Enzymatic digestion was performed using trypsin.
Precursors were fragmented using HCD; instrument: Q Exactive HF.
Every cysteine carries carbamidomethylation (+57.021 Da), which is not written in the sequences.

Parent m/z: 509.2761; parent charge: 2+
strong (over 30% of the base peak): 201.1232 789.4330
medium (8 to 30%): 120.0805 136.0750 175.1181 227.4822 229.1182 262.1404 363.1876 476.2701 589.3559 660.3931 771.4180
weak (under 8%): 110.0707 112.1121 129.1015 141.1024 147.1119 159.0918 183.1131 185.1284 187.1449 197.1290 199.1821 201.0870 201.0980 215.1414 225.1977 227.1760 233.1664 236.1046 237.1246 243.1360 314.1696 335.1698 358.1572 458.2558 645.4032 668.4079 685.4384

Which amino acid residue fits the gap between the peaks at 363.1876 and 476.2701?
The interval measures 113.0825 and matches leucine or isoleucine (L/I), residue mass 113.0841.

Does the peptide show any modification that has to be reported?
None.

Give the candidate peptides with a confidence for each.
DLEALLTDK
Match probability: 99%
Other candidates: nothing close

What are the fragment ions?
a2: 201.1232
y7: 789.4330
b2: 229.1182
y6: 660.3931
y3: 363.1876
y4: 476.2701
y2: 262.1404
y7-H2O: 771.4180
y5: 589.3559
y1: 147.1119
int LEA: 314.1696
int LL-CO: 199.1821
int EA: 201.0870
b3: 358.1572
int LL: 227.1760
y1-H2O: 129.1015
int AL: 185.1284
int LE: 243.1360
y4-H2O: 458.2558

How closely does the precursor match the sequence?
Calculated m/z: 509.2768; error: -1.3 ppm.

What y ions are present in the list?
y1, y2, y3, y4, y5, y6 and y7.